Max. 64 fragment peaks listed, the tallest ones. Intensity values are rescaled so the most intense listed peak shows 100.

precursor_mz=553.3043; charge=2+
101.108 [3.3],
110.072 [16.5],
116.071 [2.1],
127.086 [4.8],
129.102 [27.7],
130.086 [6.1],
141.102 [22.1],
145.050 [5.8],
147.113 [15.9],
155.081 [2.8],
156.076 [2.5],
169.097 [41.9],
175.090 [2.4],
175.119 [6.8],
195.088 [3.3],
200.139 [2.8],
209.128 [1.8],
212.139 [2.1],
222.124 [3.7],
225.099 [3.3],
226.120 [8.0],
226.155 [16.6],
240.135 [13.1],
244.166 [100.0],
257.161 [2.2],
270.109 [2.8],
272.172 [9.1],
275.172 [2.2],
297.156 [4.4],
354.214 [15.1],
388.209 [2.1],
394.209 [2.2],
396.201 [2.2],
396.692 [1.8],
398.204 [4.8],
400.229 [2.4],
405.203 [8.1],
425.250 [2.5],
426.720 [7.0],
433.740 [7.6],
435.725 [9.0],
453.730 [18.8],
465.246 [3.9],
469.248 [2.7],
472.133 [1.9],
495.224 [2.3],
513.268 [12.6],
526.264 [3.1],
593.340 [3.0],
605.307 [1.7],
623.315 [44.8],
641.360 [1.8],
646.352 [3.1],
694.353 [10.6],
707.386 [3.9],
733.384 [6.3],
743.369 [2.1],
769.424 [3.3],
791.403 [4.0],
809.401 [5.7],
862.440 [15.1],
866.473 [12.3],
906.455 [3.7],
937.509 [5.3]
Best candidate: APAPGAKPGDPK - 99%
Backbone bonds with an ion: 8 of 11 | Species: Chlamydomonas reinhardtii | Residues whose order the peaks leave open: A1-P2, P8-D10
Interpreted peaks: 101.108 is imm K | 127.086 is internal PG-CO | 129.102 is y1-H2O | 130.086 is y1-NH3 | 141.102 is a2 | 147.113 is y1 | 155.081 is internal PG | 169.097 is b2 | 200.139 is internal AK | 212.139 is a3 | 222.124 is b3-H2O | 226.120 is internal APG | 226.155 is y2-H2O | 240.135 is b3 | 244.166 is y2 | 257.161 is internal GAK | 270.109 is internal PGD | 297.156 is internal APGA | 354.214 is internal PGAK | 394.209 is b5 | 398.204 is y4-H2O | 433.740 is y9++ | 465.246 is b6 | 513.268 is y5 | 593.340 is b7 | 641.360 is y6 | 769.424 is y8 | 862.440 is b10 | 866.473 is y9 | 937.509 is y10

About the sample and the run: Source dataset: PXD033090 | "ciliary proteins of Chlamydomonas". Organism of origin: Chlamydomonas reinhardtii. Experimental condition: strain: 21gr (CC-1690, mt+); genotype: wild type; material: cilia. Enzyme used for proteolysis: trypsin. These are HCD spectra acquired on Q Exactive HF.